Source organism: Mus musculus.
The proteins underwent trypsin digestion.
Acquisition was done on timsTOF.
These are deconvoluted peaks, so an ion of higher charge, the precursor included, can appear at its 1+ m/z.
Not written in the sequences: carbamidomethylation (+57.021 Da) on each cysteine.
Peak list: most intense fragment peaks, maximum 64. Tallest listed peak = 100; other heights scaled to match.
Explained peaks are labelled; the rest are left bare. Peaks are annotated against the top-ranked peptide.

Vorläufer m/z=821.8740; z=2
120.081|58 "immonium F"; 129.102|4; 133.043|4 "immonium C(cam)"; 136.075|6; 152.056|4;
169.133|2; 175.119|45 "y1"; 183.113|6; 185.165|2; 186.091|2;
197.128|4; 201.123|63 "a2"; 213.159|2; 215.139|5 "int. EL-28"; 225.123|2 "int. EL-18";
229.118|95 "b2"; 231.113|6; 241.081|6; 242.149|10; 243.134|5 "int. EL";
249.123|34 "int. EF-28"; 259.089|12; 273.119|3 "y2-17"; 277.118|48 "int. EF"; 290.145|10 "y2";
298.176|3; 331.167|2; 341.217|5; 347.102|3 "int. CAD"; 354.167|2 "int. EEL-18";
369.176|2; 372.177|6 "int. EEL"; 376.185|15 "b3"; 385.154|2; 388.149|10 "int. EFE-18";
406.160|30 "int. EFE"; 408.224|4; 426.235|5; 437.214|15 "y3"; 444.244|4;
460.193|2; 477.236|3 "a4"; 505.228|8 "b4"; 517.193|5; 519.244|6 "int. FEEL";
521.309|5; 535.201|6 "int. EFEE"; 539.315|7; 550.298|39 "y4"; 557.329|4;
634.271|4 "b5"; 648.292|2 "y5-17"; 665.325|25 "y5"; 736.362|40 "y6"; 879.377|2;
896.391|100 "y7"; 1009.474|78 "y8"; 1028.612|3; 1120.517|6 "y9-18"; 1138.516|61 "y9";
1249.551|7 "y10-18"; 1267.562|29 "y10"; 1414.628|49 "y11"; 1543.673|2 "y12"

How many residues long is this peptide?
The peptide has 13 residues.

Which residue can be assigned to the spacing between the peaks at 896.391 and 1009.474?
A gap of 113.083 fits leucine or isoleucine (L/I), residue mass 113.084.

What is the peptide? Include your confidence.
{"VEFEELCADLFDR": "99%"}